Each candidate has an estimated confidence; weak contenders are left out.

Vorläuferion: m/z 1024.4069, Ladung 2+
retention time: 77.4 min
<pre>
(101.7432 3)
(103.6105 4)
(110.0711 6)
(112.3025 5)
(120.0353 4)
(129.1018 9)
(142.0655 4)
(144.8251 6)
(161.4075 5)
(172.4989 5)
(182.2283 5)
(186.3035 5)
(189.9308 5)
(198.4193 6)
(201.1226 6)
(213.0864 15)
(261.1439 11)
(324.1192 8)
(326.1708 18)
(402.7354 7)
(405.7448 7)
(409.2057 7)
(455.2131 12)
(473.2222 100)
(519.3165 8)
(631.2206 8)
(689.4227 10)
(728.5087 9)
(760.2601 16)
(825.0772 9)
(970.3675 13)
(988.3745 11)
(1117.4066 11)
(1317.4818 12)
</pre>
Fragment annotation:
261.1439	y2 +LE
473.2222	y4 +PD
631.2206	b6
760.2601	b7 +E
988.3745	b9 +DL
1117.4066	b10 +E
1317.4818	b12 +EA
455.2131	y4-H2O
970.3675	b9-H2O
213.0864	PD internal
326.1708	PDL internal
Hits:
1. GDDDDLEDLEEAEEPDLE (90%)
Precursor mass error: +3.9 ppm
Bonds covered: 7 of 17
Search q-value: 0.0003
Observed mass: 2046.799 Da
Order not fixed by the main ion series: G1-L6, D8-L9, E11-A12, P15-D16, L17-E18

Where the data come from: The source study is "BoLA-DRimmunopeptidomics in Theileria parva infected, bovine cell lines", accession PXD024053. Species of origin: Bos taurus. Enzyme: none (no digestion step).